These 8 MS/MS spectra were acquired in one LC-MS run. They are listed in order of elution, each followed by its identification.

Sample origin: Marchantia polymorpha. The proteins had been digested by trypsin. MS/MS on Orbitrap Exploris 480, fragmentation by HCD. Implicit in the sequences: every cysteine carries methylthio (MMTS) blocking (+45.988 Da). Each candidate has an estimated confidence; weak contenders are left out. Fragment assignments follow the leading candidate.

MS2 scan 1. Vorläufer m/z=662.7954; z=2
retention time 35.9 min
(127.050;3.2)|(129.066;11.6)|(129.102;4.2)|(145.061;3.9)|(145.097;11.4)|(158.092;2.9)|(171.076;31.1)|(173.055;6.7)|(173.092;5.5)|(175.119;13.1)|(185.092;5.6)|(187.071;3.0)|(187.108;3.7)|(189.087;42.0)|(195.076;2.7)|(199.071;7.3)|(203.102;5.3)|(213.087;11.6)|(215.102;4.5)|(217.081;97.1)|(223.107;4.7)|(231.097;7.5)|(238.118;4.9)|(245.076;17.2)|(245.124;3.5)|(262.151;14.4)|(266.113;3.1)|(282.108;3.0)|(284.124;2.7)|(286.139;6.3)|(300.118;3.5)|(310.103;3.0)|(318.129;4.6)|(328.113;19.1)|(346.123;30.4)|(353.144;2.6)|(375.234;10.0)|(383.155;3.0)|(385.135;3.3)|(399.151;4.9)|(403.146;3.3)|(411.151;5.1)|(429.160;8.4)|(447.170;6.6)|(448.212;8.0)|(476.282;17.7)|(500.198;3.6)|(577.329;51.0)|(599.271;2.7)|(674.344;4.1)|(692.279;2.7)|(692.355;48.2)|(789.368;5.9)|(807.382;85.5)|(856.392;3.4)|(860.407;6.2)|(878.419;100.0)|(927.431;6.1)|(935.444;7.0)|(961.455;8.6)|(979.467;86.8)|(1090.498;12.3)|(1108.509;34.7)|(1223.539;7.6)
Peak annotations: 145.097 internal-TA-CO, 158.092 y1-NH3+, 173.092 internal-TA, 175.119 y1+, 185.092 internal-TT-H2O, 187.071 internal-AD, 189.087 a2+, 199.071 b2-H2O+, 203.102 internal-TT, 213.087 internal-ET-H2O, 217.081 b2+, 231.097 internal-ET, 245.076 internal-DE, 245.124 y2-NH3+, 262.151 y2+, 318.129 a3+, 328.113 b3-H2O+, 346.123 b3+, 375.234 y3+, 403.146 internal-TADD, 429.160 b4-H2O+, 447.170 b4+, 476.282 y4+, 500.198 b5-H2O+, 577.329 y5+, 674.344 y6-H2O+, 692.355 y6+, 789.368 y7-H2O+, 807.382 y7+, 860.407 y8-H2O+, 878.419 y8+, 961.455 y9-H2O+, 979.467 y9+, 1090.498 y10-H2O+, 1108.509 y10+, 1223.539 y11+
Rank 1: TDETADDTTLSR
Match confidence: 99%
Monoisotopic mass: 1323.5790 Da; Mass error: -2.1 ppm; Matched intensity: 84%

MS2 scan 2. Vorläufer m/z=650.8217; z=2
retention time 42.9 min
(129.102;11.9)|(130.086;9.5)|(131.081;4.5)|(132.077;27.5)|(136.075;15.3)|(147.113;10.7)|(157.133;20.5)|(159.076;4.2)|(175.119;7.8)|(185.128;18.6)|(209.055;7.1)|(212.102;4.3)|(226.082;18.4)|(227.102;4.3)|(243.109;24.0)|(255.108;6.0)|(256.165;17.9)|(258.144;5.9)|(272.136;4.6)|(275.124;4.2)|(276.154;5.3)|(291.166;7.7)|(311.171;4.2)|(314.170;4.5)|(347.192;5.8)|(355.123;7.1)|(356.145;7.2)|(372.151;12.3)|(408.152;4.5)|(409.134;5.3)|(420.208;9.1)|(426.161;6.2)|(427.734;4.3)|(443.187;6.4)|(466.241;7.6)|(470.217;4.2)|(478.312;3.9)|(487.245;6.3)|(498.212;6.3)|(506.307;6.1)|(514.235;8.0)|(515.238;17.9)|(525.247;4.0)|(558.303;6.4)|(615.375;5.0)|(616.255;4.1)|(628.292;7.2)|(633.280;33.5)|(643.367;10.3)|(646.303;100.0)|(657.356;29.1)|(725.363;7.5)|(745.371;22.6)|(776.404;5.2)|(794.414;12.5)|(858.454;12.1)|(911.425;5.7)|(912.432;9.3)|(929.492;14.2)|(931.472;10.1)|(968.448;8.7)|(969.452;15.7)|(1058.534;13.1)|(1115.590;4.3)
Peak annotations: 129.102 y1-H2O+, 130.086 y1-NH3+, 147.113 y1+, 226.082 b2-NH3+, 243.109 b2+, 291.166 y3+, 314.170 internal-EAL, 355.123 b3-NH3+, 356.145 internal-PEE, 372.151 b3+, 420.208 y4+, 426.161 b4-NH3+, 443.187 b4+, 628.292 y6-H2O+, 646.303 y6+, 745.371 y7+, 858.454 y8+, 929.492 y9+, 1058.534 y10+
Rank 1: NQEALVPEEGSK
Match confidence: 99%
Monoisotopic mass: 1299.6307 Da; Mass error: -1.4 ppm; Matched intensity: 42%

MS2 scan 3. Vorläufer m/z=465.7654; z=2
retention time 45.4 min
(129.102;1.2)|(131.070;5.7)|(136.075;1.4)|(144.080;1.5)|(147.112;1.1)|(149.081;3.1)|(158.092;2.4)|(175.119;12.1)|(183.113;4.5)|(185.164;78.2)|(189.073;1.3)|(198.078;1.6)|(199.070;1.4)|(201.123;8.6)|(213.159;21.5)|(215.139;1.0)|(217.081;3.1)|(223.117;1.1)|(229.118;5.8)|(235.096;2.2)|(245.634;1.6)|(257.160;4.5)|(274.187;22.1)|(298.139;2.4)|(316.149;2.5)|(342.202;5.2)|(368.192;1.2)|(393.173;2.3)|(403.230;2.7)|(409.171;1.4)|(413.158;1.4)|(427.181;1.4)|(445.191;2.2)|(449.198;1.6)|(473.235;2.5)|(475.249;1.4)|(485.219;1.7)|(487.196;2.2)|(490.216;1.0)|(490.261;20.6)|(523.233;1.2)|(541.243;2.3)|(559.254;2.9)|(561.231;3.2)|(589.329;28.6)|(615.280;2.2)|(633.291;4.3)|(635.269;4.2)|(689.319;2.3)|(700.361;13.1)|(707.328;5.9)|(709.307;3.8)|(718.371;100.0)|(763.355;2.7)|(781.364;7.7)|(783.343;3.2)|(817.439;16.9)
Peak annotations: 158.092 y1-NH3+, 175.119 y1+, 185.164 a2+, 199.070 internal-SE-H2O, 201.123 internal-VE-CO, 213.159 b2+, 217.081 internal-SE, 229.118 internal-VE, 245.634 y4++, 257.160 y2-NH3+, 274.187 y2+, 298.139 internal-EVS-H2O, 316.149 internal-EVS, 342.202 b3+, 403.230 y3+, 445.191 internal-EVSE, 473.235 y4-NH3+, 490.261 y4+, 589.329 y5+, 700.361 y6-H2O+, 718.371 y6+, 817.439 y7+
Rank 1: LVEVSEVR
Match confidence: 99%
Monoisotopic mass: 929.5182 Da; Mass error: -2.1 ppm; Matched intensity: 80%

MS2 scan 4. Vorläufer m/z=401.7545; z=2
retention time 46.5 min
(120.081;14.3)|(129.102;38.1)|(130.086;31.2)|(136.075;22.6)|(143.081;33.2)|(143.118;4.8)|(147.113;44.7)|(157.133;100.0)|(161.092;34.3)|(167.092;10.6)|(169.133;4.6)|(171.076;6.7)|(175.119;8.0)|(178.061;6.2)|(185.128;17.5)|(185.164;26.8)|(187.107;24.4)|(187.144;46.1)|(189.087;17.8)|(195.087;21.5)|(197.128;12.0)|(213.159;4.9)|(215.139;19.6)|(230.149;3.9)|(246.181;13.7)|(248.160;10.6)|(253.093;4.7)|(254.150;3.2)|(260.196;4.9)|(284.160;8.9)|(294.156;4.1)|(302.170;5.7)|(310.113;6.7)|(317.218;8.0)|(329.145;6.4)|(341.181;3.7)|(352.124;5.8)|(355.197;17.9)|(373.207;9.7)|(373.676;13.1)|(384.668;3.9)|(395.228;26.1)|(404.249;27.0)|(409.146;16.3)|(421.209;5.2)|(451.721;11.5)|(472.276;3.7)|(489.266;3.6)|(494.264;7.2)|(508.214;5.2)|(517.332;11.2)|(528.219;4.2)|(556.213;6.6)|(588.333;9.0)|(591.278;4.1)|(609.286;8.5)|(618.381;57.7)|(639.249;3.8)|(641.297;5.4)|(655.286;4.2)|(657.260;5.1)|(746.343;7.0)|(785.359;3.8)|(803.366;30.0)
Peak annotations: 129.102 y1-H2O+, 130.086 y1-NH3+, 147.113 y1+, 157.133 a2+, 185.128 b2+, 246.181 y2+, 284.160 internal-TIS-H2O, 302.170 internal-TIS, 317.218 y3+, 373.207 internal-TISA, 404.249 y4+, 517.332 y5+, 618.381 y6+
Rank 1: AITISAVK
Match confidence: 99%
Monoisotopic mass: 801.4960 Da; Mass error: -1.9 ppm; Matched intensity: 39%

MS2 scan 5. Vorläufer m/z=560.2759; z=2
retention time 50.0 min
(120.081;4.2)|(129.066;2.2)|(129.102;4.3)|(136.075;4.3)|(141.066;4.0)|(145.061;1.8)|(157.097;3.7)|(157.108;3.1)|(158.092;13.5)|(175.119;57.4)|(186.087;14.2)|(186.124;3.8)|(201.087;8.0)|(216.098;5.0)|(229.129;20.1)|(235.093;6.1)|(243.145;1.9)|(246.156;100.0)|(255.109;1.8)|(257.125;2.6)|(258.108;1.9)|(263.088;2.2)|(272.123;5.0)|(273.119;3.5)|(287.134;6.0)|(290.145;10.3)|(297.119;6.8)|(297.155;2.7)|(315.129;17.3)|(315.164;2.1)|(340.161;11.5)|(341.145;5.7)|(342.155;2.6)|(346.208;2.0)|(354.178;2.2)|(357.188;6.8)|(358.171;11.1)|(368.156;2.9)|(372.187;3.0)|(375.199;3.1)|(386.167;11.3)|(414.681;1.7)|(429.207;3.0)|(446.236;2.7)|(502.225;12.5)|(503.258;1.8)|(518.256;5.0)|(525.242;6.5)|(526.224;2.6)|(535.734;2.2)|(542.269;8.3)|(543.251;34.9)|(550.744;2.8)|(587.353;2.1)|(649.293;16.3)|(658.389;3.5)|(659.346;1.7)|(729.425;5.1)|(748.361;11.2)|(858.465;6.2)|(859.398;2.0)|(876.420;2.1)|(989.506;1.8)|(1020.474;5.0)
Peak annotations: 120.081 Imm-F, 129.102 a2+, 157.097 b2+, 157.108 y1-H2O+, 158.092 y1-NH3+, 175.119 y1+, 273.119 y2-NH3+, 290.145 y2+, 297.155 internal-SQV-H2O, 315.164 internal-SQV, 354.178 b4-H2O+, 372.187 b4+, 375.199 internal-QVF, 502.225 y4+, 649.293 y5+, 748.361 y6+, 859.398 y7-NH3+, 876.420 y7+, 1020.474 y9+
Rank 1: VGSQVFPDDR
Match confidence: 99%
Monoisotopic mass: 1118.5356 Da; Mass error: +1.4 ppm; Matched intensity: 31%

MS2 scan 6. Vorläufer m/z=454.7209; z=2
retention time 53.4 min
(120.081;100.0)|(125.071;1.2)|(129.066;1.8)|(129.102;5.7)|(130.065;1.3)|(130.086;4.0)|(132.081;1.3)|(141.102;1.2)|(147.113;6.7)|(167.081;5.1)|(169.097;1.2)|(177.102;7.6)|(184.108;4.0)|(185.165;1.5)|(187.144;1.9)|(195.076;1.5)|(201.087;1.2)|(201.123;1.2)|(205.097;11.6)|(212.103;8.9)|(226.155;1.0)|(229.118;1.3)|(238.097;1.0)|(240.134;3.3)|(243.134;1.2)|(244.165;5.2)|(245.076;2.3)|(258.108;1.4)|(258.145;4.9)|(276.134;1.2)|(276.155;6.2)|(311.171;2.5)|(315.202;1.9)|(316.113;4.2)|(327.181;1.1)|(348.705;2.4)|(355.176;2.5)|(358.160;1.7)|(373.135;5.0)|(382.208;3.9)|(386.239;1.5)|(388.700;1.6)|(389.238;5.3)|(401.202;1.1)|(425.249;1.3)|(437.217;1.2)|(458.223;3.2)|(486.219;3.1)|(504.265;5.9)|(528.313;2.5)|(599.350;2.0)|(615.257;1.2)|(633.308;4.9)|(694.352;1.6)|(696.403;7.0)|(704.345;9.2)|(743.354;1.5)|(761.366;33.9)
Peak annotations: 120.081 Imm-F, 129.066 internal-GA, 129.102 y1-H2O+, 130.086 y1-NH3+, 147.113 y1+, 177.102 a2+, 201.087 internal-AE, 201.123 internal-DL-CO, 205.097 b2+, 229.118 internal-DL, 243.134 internal-LE, 245.076 internal-ED, 258.108 internal-GAE, 258.145 y2-H2O+, 276.134 b3+, 276.155 y2+, 316.113 internal-AED, 358.160 internal-EDL, 373.135 internal-GAED, 389.238 y3+, 504.265 y4+, 633.308 y5+, 704.345 y6+, 743.354 y7-H2O+, 761.366 y7+
Rank 1: FGAEDLEK
Match confidence: 99%
Monoisotopic mass: 907.4287 Da; Mass error: -1.6 ppm; Matched intensity: 74%

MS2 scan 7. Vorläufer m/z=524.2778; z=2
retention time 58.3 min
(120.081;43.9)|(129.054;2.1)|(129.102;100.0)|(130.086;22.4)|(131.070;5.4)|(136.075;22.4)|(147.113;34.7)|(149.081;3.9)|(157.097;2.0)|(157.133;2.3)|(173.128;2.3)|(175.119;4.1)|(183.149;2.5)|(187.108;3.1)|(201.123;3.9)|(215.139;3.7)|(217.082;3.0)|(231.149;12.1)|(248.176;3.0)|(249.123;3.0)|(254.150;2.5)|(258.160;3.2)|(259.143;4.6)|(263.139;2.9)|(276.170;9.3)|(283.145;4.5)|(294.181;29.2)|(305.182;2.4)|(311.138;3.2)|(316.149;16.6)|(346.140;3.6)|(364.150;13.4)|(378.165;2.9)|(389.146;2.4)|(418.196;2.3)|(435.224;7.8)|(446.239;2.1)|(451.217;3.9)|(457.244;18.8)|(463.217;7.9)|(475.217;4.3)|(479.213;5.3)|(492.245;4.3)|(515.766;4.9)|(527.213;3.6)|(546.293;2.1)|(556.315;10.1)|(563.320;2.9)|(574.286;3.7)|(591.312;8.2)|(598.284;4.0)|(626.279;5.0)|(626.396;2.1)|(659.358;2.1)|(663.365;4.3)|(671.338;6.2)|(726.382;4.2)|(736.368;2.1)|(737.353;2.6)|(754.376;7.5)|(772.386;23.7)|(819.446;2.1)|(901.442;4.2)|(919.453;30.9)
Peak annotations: 120.081 Imm-F, 129.102 y1-H2O+, 130.086 y1-NH3+, 136.075 Imm-Y, 147.113 y1+, 217.082 internal-TD, 248.176 a2+, 249.123 internal-FT, 258.160 b2-H2O+, 259.143 b2-NH3+, 263.139 internal-VY, 276.170 b2+, 283.145 internal-YF-CO, 294.181 y2+, 311.138 internal-YF, 316.149 internal-TDV, 346.140 internal-FTD-H2O, 364.150 internal-FTD, 378.165 internal-DVY, 457.244 y3+, 463.217 internal-FTDV, 475.217 b4-NH3+, 479.213 internal-TDVY, 492.245 b4+, 515.766 precursor-NH3++, 556.315 y4+, 563.320 a5+, 574.286 b5-NH3+, 591.312 b5+, 671.338 y5+, 726.382 a6+, 736.368 b6-H2O+, 737.353 b6-NH3+, 754.376 b6+, 772.386 y6+, 901.442 b7+, 919.453 y7+
Rank 1: KFTDVYFK
Match confidence: 99%
Monoisotopic mass: 1046.5437 Da; Mass error: -2.5 ppm; Matched intensity: 83%

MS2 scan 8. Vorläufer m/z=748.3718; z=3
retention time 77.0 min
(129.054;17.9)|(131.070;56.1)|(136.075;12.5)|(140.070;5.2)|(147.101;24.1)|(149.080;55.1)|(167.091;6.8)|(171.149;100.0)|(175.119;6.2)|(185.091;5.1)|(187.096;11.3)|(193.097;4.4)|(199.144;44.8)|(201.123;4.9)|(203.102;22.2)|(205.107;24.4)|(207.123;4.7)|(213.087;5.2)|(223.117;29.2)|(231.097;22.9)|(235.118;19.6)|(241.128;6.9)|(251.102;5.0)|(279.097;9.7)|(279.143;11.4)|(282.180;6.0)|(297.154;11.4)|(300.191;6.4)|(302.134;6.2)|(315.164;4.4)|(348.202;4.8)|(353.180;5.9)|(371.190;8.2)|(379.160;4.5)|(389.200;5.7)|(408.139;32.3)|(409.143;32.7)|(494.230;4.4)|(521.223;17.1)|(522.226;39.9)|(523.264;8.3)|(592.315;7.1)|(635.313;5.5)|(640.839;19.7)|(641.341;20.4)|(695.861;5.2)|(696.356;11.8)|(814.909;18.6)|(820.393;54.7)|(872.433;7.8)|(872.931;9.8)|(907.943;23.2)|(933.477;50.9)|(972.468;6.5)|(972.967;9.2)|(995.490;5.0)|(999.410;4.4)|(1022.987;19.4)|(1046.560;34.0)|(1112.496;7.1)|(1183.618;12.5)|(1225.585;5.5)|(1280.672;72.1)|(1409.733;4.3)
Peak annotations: 136.075 Imm-Y, 171.149 a2+, 175.119 y1+, 199.144 b2+, 201.123 internal-VT, 203.102 internal-TE-CO, 207.123 internal-PH-CO, 213.087 internal-TE-H2O, 231.097 internal-TE, 235.118 internal-PH, 282.180 b3-H2O+, 300.191 b3+, 302.134 internal-TEA, 348.202 internal-PHL, 523.264 y4+, 592.315 y10++, 640.839 y11++, 641.341 y11++ 13C, 695.861 y12-H2O++, 696.356 y12-NH3++, 814.909 y14++, 820.393 y7+, 907.943 y16++, 933.477 y8+, 972.468 y17++, 972.967 y17++ 13C, 1022.987 y18++, 1046.560 y9+, 1183.618 y10+, 1280.672 y11+
Rank 1: VVTEADGYQPHLIAPEQGYR
Match confidence: 99%
Monoisotopic mass: 2242.1018 Da; Mass error: -3.7 ppm; Matched intensity: 57%